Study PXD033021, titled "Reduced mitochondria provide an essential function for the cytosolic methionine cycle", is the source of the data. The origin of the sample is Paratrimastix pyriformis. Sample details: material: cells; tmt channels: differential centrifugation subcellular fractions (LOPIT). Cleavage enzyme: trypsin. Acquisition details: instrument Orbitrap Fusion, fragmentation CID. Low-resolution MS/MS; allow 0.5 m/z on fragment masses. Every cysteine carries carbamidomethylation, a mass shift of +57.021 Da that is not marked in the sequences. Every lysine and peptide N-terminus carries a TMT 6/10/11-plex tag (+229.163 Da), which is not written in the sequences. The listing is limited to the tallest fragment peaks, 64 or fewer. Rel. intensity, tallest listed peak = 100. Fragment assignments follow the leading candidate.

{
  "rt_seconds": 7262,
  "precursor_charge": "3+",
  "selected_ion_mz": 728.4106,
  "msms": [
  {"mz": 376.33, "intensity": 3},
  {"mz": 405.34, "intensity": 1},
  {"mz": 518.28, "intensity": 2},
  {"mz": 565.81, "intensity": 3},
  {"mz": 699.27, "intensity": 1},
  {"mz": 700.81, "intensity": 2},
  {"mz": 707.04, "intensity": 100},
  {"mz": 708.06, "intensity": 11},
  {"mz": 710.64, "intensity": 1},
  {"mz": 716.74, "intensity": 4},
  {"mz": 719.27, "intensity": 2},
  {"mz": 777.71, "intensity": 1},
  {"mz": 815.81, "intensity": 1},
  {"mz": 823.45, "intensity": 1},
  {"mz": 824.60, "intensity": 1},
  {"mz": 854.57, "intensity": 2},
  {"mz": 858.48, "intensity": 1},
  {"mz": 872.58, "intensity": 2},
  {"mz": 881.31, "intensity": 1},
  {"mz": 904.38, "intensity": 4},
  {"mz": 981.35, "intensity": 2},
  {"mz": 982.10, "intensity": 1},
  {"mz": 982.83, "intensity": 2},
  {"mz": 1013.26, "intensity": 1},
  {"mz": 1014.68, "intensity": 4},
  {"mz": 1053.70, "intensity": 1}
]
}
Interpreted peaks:
* 1014.68 = y7-NH3
* 565.81 = y8 2+
* 376.33 = y1
* 518.28 = b7-H2O 2+
Peptide call: M[Oxidation]VSFLTEVVGIRDDK
Probability: 75%
Other contenders: anything else, 25%
Measured neutral mass: 2182.210 Da